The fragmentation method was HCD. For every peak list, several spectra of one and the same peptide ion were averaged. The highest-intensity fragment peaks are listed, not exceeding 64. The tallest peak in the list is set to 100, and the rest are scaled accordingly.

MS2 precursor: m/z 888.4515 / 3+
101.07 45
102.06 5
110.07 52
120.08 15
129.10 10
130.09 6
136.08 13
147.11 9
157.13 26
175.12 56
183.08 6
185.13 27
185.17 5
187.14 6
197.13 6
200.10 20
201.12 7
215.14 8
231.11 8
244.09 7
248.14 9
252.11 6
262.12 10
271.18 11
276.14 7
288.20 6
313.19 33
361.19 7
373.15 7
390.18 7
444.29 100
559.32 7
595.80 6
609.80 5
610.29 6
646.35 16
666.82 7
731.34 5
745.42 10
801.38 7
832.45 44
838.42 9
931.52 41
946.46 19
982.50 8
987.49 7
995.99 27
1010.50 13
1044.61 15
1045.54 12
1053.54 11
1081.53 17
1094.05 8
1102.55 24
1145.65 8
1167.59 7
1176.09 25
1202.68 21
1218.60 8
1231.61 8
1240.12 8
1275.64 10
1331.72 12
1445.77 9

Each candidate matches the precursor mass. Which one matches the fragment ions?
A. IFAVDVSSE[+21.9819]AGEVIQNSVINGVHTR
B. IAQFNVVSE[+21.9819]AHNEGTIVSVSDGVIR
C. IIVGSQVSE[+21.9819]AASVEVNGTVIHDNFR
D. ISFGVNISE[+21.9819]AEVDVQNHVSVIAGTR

IAQFNVVSE[+21.9819]AHNEGTIVSVSDGVIR, option B. Matches among the b and y ions: 2 for A, 28 for B, 4 for C and 3 for D.

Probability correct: 99%
Marked peaks:
* 444.29 = y4+
* 175.12 = y1+
* 110.07 = Imm-H
* 101.07 = Imm-Q
* 832.45 = y8+
* 931.52 = y9+
* 313.19 = b3+
* 185.13 = b2+
* 995.99 = y19++
* 157.13 = a2+
* 1176.09 = y22++
* 1102.55 = y21++
* 1202.68 = y12+
* 200.10 = int AQ
* 946.46 = y18++
* 1081.53 = b10+
* 646.35 = y6+
* 1044.61 = y10+
* 120.08 = Imm-F
* 1010.50 = b9+
* 1045.54 = y20++
* 1331.72 = y13+
* 1053.54 = a10+
* 271.18 = y2-NH3+
* 745.42 = y7+
* 1275.64 = y24++
* 262.12 = int FN
* 1445.77 = y14+
* 248.14 = int QF-CO
* 1145.65 = y11+
* 1240.12 = y23++
* 982.50 = a9+
* 1231.61 = y23-NH3++
* 1094.05 = y21-NH3++
* 1218.60 = b11+
* 215.14 = int TI
* 666.82 = b12++
* 801.38 = b15-H2O++
* 390.18 = int QFN
* 987.49 = y19-NH3++
* 361.19 = int FNV
* 276.14 = int QF
* 559.32 = y5+
* 244.09 = int NE
* 197.13 = int TI-H2O
* 288.20 = y2+
* 187.14 = int TI-CO
* 610.29 = b11++ isotope
* 252.11 = int HN
* 731.34 = b13++
* 102.06 = Imm-E
* 609.80 = b11++